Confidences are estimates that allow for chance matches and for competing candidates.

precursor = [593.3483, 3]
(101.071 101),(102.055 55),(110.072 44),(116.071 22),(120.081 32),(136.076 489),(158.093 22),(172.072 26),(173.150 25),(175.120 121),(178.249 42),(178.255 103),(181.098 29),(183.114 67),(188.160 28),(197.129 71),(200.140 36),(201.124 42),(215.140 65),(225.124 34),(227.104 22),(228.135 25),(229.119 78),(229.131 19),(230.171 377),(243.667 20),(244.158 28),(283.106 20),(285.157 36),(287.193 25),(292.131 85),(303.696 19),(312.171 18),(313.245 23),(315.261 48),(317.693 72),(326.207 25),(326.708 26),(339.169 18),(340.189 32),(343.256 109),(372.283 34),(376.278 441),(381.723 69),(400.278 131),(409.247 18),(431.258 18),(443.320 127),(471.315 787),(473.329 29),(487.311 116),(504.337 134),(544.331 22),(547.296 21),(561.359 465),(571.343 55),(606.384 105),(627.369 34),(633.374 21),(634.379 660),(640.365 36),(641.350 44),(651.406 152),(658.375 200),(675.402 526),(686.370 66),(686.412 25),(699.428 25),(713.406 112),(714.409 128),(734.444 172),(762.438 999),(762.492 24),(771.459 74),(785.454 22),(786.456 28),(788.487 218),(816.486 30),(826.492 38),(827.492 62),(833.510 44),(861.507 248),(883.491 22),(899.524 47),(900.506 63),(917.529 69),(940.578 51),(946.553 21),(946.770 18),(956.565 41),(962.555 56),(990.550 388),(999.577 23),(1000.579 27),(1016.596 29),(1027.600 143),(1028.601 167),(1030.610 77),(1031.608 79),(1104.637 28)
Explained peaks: 376.278 y1 +K(tmt), 504.337 y2 +Q, 561.359 y3 +G, 675.402 y4 +N, 788.487 y5 +I, 917.529 y6 +E, 1016.596 y7 +V, 343.256 b1 +(tmt)-I, 400.278 b2 +G, 471.315 b3 +A, 634.379 b4 +Y, 762.438 b5 +Q, 861.507 b6 +V, 990.550 b7 +E, 487.311 y2-NH3, 244.158 y2-NH3++, 544.331 y3-NH3, 658.375 y4-NH3, 771.459 y5-NH3, 899.524 y6-H2O, 900.506 y6-NH3, 999.577 y7-NH3, 315.261 a1, 372.283 a2, 443.320 a3, 606.384 a4, 734.444 a5, 833.510 a6, 962.555 a7, 172.072 int. NG, 200.140 int. QV-CO, 201.124 int. VE-CO, 228.135 int. QV, 229.119 int. VE, 285.157 int. ING, 292.131 int. YQ, 101.071 imm. Q, 102.055 imm. E, 136.076 imm. Y, 230.171 cleaved tag, 1000.579 y7-NH3 13C
Proposed peptides:
1) (tmt)-IGAYQVEINGQK(tmt)	99%
Monoisotopic mass: 1777.0140 Da
Matched intensity: 74%
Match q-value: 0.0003
Cleavage: one end was not made by the enzyme

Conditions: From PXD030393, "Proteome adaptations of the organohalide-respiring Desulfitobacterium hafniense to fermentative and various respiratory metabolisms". The sample was prepared from Desulfitobacterium hafniense DCB-2. Digestion enzyme: trypsin. Setup: Orbitrap Fusion Lumos, HCD.